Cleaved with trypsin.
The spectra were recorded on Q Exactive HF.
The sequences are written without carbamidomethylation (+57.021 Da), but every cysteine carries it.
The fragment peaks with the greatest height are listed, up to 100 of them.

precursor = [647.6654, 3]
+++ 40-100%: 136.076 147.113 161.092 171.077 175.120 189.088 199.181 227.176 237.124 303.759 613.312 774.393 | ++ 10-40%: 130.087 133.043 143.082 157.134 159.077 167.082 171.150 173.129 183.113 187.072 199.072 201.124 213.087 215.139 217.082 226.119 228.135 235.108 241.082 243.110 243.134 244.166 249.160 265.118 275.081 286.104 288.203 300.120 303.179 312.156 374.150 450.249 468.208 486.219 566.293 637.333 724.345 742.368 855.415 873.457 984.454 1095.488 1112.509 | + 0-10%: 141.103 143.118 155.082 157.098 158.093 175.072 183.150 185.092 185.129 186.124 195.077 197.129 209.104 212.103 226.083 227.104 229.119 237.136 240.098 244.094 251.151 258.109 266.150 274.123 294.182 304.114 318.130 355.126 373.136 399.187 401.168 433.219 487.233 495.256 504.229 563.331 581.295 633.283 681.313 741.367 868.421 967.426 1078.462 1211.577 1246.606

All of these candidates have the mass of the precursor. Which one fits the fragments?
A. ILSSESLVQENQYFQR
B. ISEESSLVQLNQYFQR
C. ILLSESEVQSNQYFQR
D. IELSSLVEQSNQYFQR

A, which is ILSSESLVQENQYFQR. Count of matched b and y ions: 10 for A, 8 for B, 7 for C and 7 for D.

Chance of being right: 0.99
Peak assignments:
- 136.076: Y immonium
- 158.093: y1-NH3
- 175.120: y1
- 199.181: a2
- 227.176: b2
- 286.104: internal SSE-H2O
- 303.179: y2
- 304.114: internal SSE
- 433.219: y3-NH3
- 450.249: y3
- 613.312: y4
- 724.345: y5-NH3
- 741.367: y5
- 855.415: y6
- 967.426: y7-NH3
- 984.454: y7
- 1095.488: y8-NH3
- 1112.509: y8
- 1211.577: y9